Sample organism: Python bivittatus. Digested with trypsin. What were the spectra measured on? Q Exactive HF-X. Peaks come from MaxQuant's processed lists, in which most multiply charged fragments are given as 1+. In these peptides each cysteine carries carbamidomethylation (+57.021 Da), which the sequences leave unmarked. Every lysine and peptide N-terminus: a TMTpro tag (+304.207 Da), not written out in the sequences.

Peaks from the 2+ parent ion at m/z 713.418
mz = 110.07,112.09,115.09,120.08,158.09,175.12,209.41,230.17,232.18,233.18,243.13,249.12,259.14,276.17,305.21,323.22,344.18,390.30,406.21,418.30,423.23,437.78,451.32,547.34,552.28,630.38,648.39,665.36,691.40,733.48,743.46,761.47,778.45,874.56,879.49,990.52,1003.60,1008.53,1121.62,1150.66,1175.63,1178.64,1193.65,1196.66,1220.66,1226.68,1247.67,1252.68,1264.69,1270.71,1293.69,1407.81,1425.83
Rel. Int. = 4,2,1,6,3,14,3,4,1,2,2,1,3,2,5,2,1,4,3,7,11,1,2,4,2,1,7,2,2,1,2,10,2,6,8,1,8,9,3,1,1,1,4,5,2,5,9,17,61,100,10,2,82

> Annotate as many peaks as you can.
y1 at 175.12, y2 at 276.17, y3 at 423.23, y4 at 552.28, y5 at 665.36, y6 at 778.45, y7 at 879.49, y8 at 1008.53, b1 at 418.30, b2 at 547.34, b3 at 648.39, b4 at 761.47, b5 at 874.56, b6 at 1003.60, b7 at 1150.66, y1-17 at 158.09, y2-17 at 259.14, y3-17 at 406.21, y8-18 at 990.52, b3-18 at 630.38, b4-18 at 743.46, a1 at 390.30, a4 at 733.48, precursor at 1425.83, internal ETI at 344.18, immonium R-17 at 112.09, immonium F at 120.08, tag ion at 305.21

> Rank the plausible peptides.
IETILEFTR
Est. probability: 99%

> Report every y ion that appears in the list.
y1, y2, y3, y4, y5, y6, y7 and y8.

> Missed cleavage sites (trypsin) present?
None present.

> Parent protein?
Protein FAM45A (FAM45A, A0A9F2KWC0), residues 187 to 195.

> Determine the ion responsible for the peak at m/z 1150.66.
Peak at m/z 1150.66, assigned b7: the first 7 residues (IETILEF), charge 1+.